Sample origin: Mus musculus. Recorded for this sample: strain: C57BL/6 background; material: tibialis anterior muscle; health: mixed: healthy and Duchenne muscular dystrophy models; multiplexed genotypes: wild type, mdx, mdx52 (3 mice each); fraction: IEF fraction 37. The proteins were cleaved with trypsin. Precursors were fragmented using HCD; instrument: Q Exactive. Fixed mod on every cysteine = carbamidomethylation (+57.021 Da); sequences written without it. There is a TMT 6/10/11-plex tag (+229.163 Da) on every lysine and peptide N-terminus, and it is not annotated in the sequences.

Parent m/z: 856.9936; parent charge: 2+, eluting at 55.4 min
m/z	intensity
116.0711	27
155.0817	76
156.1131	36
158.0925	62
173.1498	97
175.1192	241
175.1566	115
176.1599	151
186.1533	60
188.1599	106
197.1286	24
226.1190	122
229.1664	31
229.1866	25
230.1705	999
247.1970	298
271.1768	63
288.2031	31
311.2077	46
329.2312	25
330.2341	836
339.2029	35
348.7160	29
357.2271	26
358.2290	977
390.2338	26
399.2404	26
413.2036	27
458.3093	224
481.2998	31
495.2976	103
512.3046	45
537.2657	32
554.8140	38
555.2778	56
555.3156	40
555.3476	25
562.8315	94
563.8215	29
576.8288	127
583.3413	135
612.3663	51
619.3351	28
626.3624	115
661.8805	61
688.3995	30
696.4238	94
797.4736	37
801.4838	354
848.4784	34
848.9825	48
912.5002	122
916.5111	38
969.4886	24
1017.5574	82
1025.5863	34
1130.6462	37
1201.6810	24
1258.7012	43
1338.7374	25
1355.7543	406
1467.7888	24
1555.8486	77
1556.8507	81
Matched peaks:
| m/z | ion |
|---|---|
| 175.1192 | y1 |
| 288.2031 | y2 |
| 458.3093 | y4 |
| 688.3995 | y6 |
| 801.4838 | y7 |
| 916.5111 | y8 |
| 1017.5574 | y9 |
| 1130.6462 | y10 |
| 1201.6810 | y11 |
| 1258.7012 | y12 |
| 1355.7543 | y13 |
| 358.2290 | b1 |
| 512.3046 | b3 |
| 583.3413 | b4 |
| 696.4238 | b5 |
| 797.4736 | b6 |
| 912.5002 | b7 |
| 1025.5863 | b8 |
| 158.0925 | y1-NH3 |
| 271.1768 | y2-NH3 |
| 1338.7374 | y13-NH3 |
| 330.2341 | a1 |
| 555.3476 | a4 |
| 848.4784 | precursor-NH3^2 |
| 155.0817 | internal PG |
| 226.1190 | internal PGA |
| 339.2029 | internal PGAI |
| 555.2778 | internal PGAITD |
| 230.1705 | tag ion |
| 848.9825 | precursor-NH3^2 13C |
Plausible peptides: {"QPGAITDLTEAVLR": "almost certain, 99%"}
Chemical formula: C72[13C]4H130N19[15N]O24; Calculated monoisotopic mass: 1711.9671 Da; Matched intensity: 71%; Bond coverage: 11 of 13; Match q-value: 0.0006; From protein: Microtubule-associated protein (Map4, A0A0G2JFH2); Organism: Mus musculus; Neutral mass: 1711.973 Da; Residues the ladder does not order: T9-E10, A11-V12